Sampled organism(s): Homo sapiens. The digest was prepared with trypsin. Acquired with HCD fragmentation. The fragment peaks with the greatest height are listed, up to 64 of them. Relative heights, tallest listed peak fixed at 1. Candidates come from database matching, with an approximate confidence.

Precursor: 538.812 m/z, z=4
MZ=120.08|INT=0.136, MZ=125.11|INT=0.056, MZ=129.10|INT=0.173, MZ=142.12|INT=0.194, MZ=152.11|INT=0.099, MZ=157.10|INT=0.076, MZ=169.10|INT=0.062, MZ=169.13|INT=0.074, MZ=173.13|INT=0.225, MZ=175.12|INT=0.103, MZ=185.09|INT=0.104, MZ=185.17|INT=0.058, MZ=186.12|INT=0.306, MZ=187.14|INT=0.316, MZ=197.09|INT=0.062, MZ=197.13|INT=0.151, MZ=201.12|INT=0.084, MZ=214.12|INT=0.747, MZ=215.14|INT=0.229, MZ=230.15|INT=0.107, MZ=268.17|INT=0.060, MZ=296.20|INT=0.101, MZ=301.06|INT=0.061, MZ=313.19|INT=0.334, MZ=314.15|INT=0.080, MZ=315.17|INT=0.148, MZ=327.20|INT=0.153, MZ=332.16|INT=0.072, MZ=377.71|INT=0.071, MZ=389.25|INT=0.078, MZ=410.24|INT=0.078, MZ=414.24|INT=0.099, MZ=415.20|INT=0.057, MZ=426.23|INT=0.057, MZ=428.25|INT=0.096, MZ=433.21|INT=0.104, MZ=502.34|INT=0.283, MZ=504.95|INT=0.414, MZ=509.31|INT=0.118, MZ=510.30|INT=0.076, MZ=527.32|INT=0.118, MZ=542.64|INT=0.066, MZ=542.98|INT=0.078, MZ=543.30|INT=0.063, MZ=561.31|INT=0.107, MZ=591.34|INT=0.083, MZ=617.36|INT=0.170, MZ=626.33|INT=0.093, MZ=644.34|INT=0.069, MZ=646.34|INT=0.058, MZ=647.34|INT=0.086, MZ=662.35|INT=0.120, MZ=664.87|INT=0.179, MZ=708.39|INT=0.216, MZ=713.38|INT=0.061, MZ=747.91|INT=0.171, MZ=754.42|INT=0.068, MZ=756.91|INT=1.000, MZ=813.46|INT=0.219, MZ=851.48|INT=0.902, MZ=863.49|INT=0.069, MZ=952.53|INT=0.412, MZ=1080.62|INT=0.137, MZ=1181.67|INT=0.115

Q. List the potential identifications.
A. LTVNVLPSFTKTPHDITIR
ID confidence: 99%

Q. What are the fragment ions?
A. 175.12 y1 | 389.25 y3 | 502.34 y4 | 617.36 y5 | 754.42 y6 | 377.71 y6²⁺ | 851.48 y7 | 952.53 y8 | 1080.62 y9 | 1181.67 y10 | 591.34 y10²⁺ | 664.87 y11²⁺ | 708.39 y12²⁺ | 756.91 y13²⁺ | 504.95 y13³⁺ | 813.46 y14²⁺ | 542.64 y14³⁺ | 215.14 b2 | 428.25 b4 | 527.32 b5 | 186.12 y3-H2O²⁺ | 747.91 y13-H2O²⁺ | 197.13 b2-H2O | 296.20 b3-H2O | 410.24 b4-H2O | 509.31 b5-H2O | 187.14 a2 | 157.10 int(PS-CO) | 173.13 int(TV-CO) | 185.09 int(PS) | 201.12 int(TV) | 214.12 int(VN) | 230.15 int(TK) | 313.19 int(VNV) | 314.15 int(PSF-H2O) | 315.17 int(TVN) | 327.20 int(NVL) | 332.16 int(PSF) | 414.24 int(TVNV) | 433.21 int(PSFT) | 561.31 int(PSFTK) | 662.35 int(PSFTKT) | 120.08 imm(F) | 542.98 y14³⁺ 13C

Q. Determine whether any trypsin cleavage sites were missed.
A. 1 in total, after K11.

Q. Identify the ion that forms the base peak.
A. It is y13²⁺ at m/z 756.91: the last 13 residues (PSFTKTPHDITIR), charge 2+.

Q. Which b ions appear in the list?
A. b2, b4 and b5.

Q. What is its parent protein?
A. Leucine-rich repeats and immunoglobulin-like domains protein 1 (LRIG1, Q96JA1), residues 593 to 611.